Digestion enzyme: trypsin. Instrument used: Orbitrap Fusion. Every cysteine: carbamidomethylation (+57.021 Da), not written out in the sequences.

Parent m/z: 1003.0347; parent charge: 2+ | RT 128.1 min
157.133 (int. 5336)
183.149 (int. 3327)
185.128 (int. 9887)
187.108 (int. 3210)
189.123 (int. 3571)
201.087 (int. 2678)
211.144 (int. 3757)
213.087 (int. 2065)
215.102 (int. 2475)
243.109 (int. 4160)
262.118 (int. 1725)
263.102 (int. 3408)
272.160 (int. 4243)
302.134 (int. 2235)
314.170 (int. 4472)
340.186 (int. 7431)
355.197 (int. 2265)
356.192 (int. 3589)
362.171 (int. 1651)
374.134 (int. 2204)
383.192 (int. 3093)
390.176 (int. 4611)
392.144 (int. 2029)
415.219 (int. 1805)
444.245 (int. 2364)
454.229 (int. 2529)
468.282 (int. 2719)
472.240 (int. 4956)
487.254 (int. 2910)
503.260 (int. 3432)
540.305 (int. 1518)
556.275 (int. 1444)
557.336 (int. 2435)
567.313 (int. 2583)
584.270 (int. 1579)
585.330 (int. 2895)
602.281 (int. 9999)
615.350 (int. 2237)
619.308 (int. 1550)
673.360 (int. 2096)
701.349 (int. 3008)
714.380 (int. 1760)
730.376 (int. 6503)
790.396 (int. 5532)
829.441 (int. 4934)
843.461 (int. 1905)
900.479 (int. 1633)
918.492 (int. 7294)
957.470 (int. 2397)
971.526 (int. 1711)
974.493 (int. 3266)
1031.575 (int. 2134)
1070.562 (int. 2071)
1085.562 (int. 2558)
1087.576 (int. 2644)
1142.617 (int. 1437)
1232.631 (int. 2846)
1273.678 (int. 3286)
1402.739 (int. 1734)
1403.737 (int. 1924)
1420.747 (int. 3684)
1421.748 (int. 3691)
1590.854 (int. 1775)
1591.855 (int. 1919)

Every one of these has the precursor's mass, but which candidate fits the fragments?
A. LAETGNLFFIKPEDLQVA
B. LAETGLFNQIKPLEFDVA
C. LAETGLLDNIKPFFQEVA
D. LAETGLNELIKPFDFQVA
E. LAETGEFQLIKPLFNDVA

LAETGLFNQIKPLEFDVA, labeled B. b and y ions with a match: 6 for A, 14 for B, 8 for C, 8 for D and 6 for E.

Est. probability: 0.99
Fragment annotation:
602.281,internal PLEFD
185.128,b2
340.186,internal PLE
918.492,y8
790.396,y7
157.133,a2
472.240,b5
390.176,internal FNQ
314.170,b3
272.160,internal TGL
1421.748,y12 isotope
1420.747,y12
356.192,internal NQI
189.123,y2
503.260,internal LFNQ
1273.678,y11
974.493,b9
701.349,internal PLEFDV
487.254,internal PLEF
585.330,b6
468.282,internal KPLE
1087.576,b10
567.313,b6-H2O
454.229,b5-H2O
957.470,b9-NH3
444.245,a5
302.134,internal AET
374.134,internal EFD-H2O
1031.575,y9
392.144,internal EFD
1403.737,y12-H2O isotope
1591.855,y14 isotope
415.219,b4
1590.854,y14
714.380,b7-H2O
1402.739,y12-H2O
362.171,internal FDV
900.479,y8-H2O
1142.617,y10-NH3